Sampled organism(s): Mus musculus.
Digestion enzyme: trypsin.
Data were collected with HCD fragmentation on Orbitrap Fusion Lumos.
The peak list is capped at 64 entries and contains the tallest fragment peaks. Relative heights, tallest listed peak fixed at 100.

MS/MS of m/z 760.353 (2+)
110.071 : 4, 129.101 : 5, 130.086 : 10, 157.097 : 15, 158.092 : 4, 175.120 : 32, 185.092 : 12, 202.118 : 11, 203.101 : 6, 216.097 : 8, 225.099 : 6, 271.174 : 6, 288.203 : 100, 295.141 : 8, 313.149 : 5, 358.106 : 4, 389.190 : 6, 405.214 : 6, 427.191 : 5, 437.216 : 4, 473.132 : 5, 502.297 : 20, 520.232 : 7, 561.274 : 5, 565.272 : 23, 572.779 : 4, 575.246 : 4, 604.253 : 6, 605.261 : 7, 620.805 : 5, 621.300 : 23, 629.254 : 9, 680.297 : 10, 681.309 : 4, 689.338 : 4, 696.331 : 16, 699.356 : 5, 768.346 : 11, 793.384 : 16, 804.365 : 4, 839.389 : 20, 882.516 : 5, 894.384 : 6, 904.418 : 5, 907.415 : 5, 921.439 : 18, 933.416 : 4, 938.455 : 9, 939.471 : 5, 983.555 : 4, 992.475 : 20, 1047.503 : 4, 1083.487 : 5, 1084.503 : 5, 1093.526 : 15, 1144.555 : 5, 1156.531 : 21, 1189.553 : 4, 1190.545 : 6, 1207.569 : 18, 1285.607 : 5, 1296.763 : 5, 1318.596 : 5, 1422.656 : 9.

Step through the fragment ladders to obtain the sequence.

The precursor sits at m/z 760.353 with charge 2+, so the neutral mass is 1518.691 Da.

y series, C-terminal end first, starting from the mass of water plus a proton (19.018):
y1 175.120: +156.102 = R
y3 437.216: +262.096 = tentatively D + F, or M + M, order unknown
y4 565.272: +128.056 = Q
y5 680.297: +115.025 = D
y6 793.384: +113.087 = L/I
y7 921.439: +128.055 = Q
y8 992.475: +71.036 = A
y9 1093.526: +101.051 = T
y10 1207.569: +114.043 = N
y12 1422.656: +215.087 = tentatively N + T, or Q + S, order unknown
Mass difference, last y ion to MH+: 97.04 = P

Take a proton (1.007) as the start and read the b series from the N-terminus:
b2 185.092: +184.085 = tentatively P + S, order unknown
b3 313.149: +128.057 = Q
b4 427.191: +114.042 = N

The complement of y 1422.656 lies 87.04 from b 185.092: S

Combined: PSQNTAQLDQ{262.096}R. These steps give only the mass of each gap. L is written for L/I.

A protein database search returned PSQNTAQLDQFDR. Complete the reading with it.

262.096 = FD (calculated 262.095)
Peptide mass: 1518.706 Da (calculated).

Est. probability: 90%
Assigned peaks: 157.097 a2; 158.092 y1-17; 175.120 y1; 185.092 b2; 295.141 b3-18; 313.149 b3; 427.191 b4; 437.216 y3; 565.272 y4; 680.297 y5; 793.384 y6; 904.418 y7-17; 921.439 y7; 992.475 y8; 1093.526 y9; 1189.553 y10-18; 1190.545 y10-17; 1207.569 y10; 1318.596 y11-17; 1422.656 y12